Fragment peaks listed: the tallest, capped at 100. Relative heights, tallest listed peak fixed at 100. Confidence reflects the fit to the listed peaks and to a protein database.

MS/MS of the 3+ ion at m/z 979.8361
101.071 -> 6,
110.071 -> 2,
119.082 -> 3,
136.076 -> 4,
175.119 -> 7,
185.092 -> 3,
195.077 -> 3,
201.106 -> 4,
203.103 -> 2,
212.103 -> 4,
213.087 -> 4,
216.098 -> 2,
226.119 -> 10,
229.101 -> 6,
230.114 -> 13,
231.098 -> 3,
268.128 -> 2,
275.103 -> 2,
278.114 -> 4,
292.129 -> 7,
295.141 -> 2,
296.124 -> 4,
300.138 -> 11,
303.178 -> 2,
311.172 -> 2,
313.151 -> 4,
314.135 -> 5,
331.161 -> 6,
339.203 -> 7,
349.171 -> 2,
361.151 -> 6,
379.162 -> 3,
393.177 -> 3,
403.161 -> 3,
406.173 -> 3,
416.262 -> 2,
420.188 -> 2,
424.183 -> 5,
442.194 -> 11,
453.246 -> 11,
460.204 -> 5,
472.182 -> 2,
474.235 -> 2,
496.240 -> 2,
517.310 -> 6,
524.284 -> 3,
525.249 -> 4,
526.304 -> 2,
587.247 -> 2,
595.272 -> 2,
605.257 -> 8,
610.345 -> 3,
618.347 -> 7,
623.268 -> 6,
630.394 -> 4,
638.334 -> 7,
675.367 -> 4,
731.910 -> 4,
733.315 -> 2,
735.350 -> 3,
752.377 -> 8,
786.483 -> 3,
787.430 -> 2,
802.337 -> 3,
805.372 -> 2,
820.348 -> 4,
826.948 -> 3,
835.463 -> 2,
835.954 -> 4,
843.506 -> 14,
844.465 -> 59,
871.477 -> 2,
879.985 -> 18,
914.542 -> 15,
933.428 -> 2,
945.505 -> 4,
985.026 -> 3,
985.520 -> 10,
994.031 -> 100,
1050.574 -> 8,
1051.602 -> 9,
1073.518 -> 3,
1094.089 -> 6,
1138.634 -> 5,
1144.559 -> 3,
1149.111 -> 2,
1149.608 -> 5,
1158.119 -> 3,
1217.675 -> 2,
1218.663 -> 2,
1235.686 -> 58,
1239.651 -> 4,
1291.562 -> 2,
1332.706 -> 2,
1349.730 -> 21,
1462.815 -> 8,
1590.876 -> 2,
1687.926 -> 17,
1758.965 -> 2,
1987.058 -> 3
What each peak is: 175.119 y(1)+, 303.178 y(2)+, 416.262 y(3)+, 517.310 y(4)+, 630.394 y(5)+, 786.483 y(7)+, 843.506 y(8)+, 914.542 y(9)+, 1051.602 y(10)+, 526.304 y(10)++, 1138.634 y(11)+, 1235.686 y(12)+, 618.347 y(12)++, 1349.730 y(13)+, 675.367 y(13)++, 1462.815 y(14)+, 731.910 y(14)++, 1590.876 y(15)+, 1687.926 y(16)+, 844.465 y(16)++, 1758.965 y(17)+, 879.985 y(17)++, 945.505 y(18)++, 1987.058 y(19)+, 994.031 y(19)++, 1050.574 y(20)++, 1094.089 y(21)++, 1158.119 y(22)++, 1239.651 y(23)++, 231.098 b(2)+, 460.204 b(4)+, 623.268 b(5)+, 1217.675 y(12)-H2O+, 1218.663 y(12)-NH3+, 1332.706 y(13)-NH3+, 787.430 y(15)-NH3++, 835.463 y(16)-H2O++, 835.954 y(16)-NH3++, 871.477 y(17)-NH3++, 985.026 y(19)-H2O++, 985.520 y(19)-NH3++, 1149.111 y(22)-H2O++, 1149.608 y(22)-NH3++, 213.087 b(2)-H2O+, 314.135 b(3)-H2O+, 442.194 b(4)-H2O+, 605.257 b(5)-H2O+, 733.315 b(6)-H2O+, 820.348 b(7)-H2O+, 933.428 b(8)-H2O+, 203.103 a(2)+, 595.272 a(5)+, 185.092 internal PS, 201.106 internal PM-CO, 212.103 internal NP, 216.098 internal QS, 226.119 internal PQ, 229.101 internal PM, 230.114 internal TQ, 292.129 internal QY, 300.138 internal PMA, 313.151 internal TTQ-H2O, 331.161 internal TTQ, 339.203 internal PQL, 361.151 internal YQS-H2O, 379.162 internal YQS, 393.177 internal TQY, 420.188 internal QYQ, 453.246 internal PQLN, 525.249 internal PMAPQ, 638.334 internal PMAPQL, 101.071 imm. Q, 110.071 imm. H, 136.076 imm. Y
Potential peptides:
* ETTQYQSIPMAPQLNPSHAGGVITLQR | confident, 99%
Elemental formula: C127H205N37O41S
Explained intensity: 89%
Precursor neutral mass: 2936.486 Da
Order not fixed by the main ion series: E1-T2, T3-Q4, G21-V22

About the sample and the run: The digest was prepared with trypsin. Precursor fragmentation: HCD.